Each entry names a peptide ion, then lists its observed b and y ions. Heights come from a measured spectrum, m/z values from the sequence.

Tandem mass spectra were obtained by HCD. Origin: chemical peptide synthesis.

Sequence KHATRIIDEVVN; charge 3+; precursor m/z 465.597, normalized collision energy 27
(1163.653,6%) (b10)
(1064.585,4%) (b9)
(631.864,43%) (b11 2+)
(582.330,100%) (b10 2+)
(532.796,37%) (b9 2+)
(468.275,4%) (b8 2+)
(410.761,1%) (b7 2+)
(266.161,2%) (b2)
(232.129,8%) (y2)
(133.061,64%) (y1)

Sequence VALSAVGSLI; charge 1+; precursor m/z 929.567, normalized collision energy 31
(798.472,9%) (b9)
(685.388,21%) (b8)
(598.356,11%) (b7)
(559.345,4%) (y6)
(541.334,35%) (b6)
(488.308,20%) (y5)
(442.266,100%) (b5)
(389.239,5%) (y4)
(371.229,38%) (b4)
(332.218,5%) (y3)
(284.197,9%) (b3)
(245.186,15%) (y2)
(171.113,11%) (b2)
(132.102,3%) (y1)

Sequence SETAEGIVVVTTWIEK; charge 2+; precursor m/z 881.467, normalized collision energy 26
(1545.852,2%) (y14)
(1444.805,5%) (y13)
(1373.767,16%) (y12)
(1244.725,48%) (y11)
(1187.703,13%) (y10)
(1074.619,100%) (y9)
(985.520,5%) (b10)
(975.551,71%) (y8)
(886.452,7%) (b9)
(876.483,46%) (y7)
(787.383,14%) (b8)
(777.414,32%) (y6)
(688.315,22%) (b7)
(676.366,14%) (y5)
(575.319,9%) (y4)
(575.231,18%) (b6)
(518.209,13%) (b5)
(389.239,11%) (y3)
(389.167,13%) (b4)
(318.130,18%) (b3)
(276.155,8%) (y2)
(217.082,16%) (b2)
(147.113,5%) (y1)

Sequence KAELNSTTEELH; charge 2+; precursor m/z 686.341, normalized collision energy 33
(1243.580,2%) (y11)
(1216.606,3%) (b11)
(1172.543,2%) (y10)
(1103.521,5%) (b10)
(1043.500,3%) (y9)
(974.479,3%) (b9)
(930.416,5%) (y8)
(845.436,1%) (b8)
(816.373,4%) (y7)
(744.389,1%) (b7)
(729.341,3%) (y6)
(643.341,1%) (b6)
(628.294,5%) (y5)
(556.309,1%) (b5)
(527.246,4%) (y4)
(442.266,5%) (b4)
(398.203,7%) (y3)
(329.182,7%) (b3)
(269.161,21%) (y2)
(200.139,6%) (b2)
(156.077,100%) (y1)

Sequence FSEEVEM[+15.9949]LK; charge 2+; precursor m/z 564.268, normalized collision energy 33
(980.461,100%) (y8)
(893.428,98%) (y7)
(764.386,80%) (y6)
(635.343,74%) (y5)
(536.275,66%) (y4)
(493.193,11%) (b4)
(490.734,4%) (y8 2+)
(447.218,1%) (y7 2+)
(407.232,35%) (y3)
(364.150,9%) (b3)
(318.175,8%) (y5 2+)
(260.197,16%) (y2)
(235.108,68%) (b2)
(147.113,17%) (y1)

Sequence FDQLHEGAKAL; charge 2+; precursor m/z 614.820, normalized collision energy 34
(1081.564,13%) (y10)
(898.405,82%) (b8)
(838.478,23%) (y8)
(827.368,27%) (b7)
(770.347,41%) (b6)
(725.394,76%) (y7)
(641.304,28%) (b5)
(588.335,38%) (y6)
(549.272,47%) (b10 2+)
(541.285,31%) (y10 2+)
(513.754,14%) (b9 2+)
(504.245,15%) (b4)
(483.772,9%) (y9 2+)
(459.293,20%) (y5)
(391.161,100%) (b3)
(363.201,13%) (y7 2+)
(331.234,30%) (y3)
(263.103,56%) (b2)
(203.139,64%) (y2)
(132.102,51%) (y1)

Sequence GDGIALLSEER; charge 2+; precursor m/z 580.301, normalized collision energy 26
(987.547,3%) (y9)
(930.525,2%) (y8)
(817.441,100%) (y7)
(746.404,45%) (y6)
(640.366,4%) (b7)
(633.320,48%) (y5)
(527.282,9%) (b6)
(520.236,38%) (y4)
(433.204,6%) (y3)
(414.198,10%) (b5)
(343.161,11%) (b4)
(304.162,5%) (y2)
(230.077,13%) (b3)
(175.119,3%) (y1)
(173.056,3%) (b2)

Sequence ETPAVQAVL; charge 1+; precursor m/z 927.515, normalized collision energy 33
(796.420,41%) (b8)
(697.352,83%) (b7)
(626.314,45%) (b6)
(529.334,5%) (y5)
(498.256,91%) (b5)
(430.266,31%) (y4)
(399.187,100%) (b4)
(328.150,11%) (b3)
(302.207,6%) (y3)
(231.170,17%) (y2)
(231.098,20%) (b2)
(132.102,6%) (y1)

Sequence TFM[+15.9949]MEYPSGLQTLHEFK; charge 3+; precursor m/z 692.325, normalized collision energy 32
(1548.769,4%) (y13)
(1419.727,13%) (y12)
(1256.663,80%) (y11)
(1159.611,27%) (y10)
(1072.579,20%) (y9)
(1060.411,3%) (b9)
(1015.557,8%) (y8)
(913.926,12%) (y15 2+)
(902.473,27%) (y7)
(840.409,16%) (y14 2+)
(819.305,11%) (b6)
(774.888,7%) (y13 2+)
(774.414,38%) (y6)
(710.367,46%) (y12 2+)
(673.367,15%) (y5)
(656.242,8%) (b5)
(628.835,100%) (y11 2+)
(580.309,9%) (y10 2+)
(560.283,37%) (y4)
(536.793,9%) (y9 2+)
(527.199,5%) (b4)
(508.282,4%) (y8 2+)
(451.740,5%) (y7 2+)
(423.224,12%) (y3)
(396.159,22%) (b3)
(387.711,3%) (y6 2+)
(294.181,30%) (y2)
(249.123,33%) (b2)
(147.113,13%) (y1)

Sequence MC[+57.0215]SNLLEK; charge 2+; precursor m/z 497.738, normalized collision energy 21
(863.429,66%) (y7)
(848.364,2%) (b7)
(719.321,3%) (b6)
(703.398,100%) (y6)
(616.366,7%) (y5)
(606.237,3%) (b5)
(502.324,2%) (y4)
(493.153,1%) (b4)
(432.218,23%) (y7 2+)
(389.239,5%) (y3)
(379.110,2%) (b3)
(292.078,49%) (b2)
(276.155,7%) (y2)
(147.113,8%) (y1)

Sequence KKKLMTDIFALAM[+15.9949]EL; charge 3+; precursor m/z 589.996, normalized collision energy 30
(1360.802,2%) (b12)
(1289.765,3%) (b11)
(1176.681,7%) (b10)
(1105.644,3%) (b9)
(958.575,5%) (b8)
(845.491,4%) (b7)
(820.444,2%) (y14 2+)
(818.944,19%) (b14 2+)
(754.422,28%) (b13 2+)
(730.464,2%) (b6)
(680.905,100%) (b12 2+)
(645.386,69%) (b11 2+)
(629.417,3%) (b5)
(588.844,54%) (b10 2+)
(553.326,10%) (b9 2+)
(479.791,13%) (b8 2+)
(479.217,3%) (y4)
(423.249,7%) (b7 2+)
(408.180,10%) (y3)
(365.736,1%) (b6 2+)
(261.145,8%) (y2)
(257.197,2%) (b2)
(132.102,30%) (y1)
(129.102,10%) (b2 2+)

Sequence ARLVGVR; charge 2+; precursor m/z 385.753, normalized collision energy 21
(596.388,100%) (b6)
(543.361,78%) (y5)
(497.319,19%) (b5)
(440.298,15%) (b4)
(430.277,31%) (y4)
(350.235,8%) (y6 2+)
(341.230,8%) (b3)
(331.209,26%) (y3)
(228.146,22%) (b2)
(175.119,100%) (y1)

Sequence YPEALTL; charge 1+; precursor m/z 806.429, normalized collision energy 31
(675.335,18%) (b6)
(643.366,25%) (y6)
(574.287,34%) (b5)
(461.203,100%) (b4)
(390.166,63%) (b3)
(261.123,53%) (b2)
(233.150,13%) (y2)

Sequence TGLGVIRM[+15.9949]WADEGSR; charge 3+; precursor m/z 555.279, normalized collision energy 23
(781.891,13%) (y14 2+)
(753.380,23%) (y13 2+)
(696.838,100%) (y12 2+)
(668.327,13%) (y11 2+)
(634.279,5%) (y6)
(618.793,37%) (y10 2+)
(608.811,2%) (b11 2+)
(563.242,12%) (y5)
(562.251,9%) (y9 2+)
(551.297,6%) (b10 2+)
(515.779,2%) (b9 2+)
(448.215,4%) (y4)
(428.250,6%) (b5)
(422.739,2%) (b8 2+)
(329.182,4%) (b4)
(319.172,2%) (y3)
(272.160,10%) (b3)
(159.076,10%) (b2)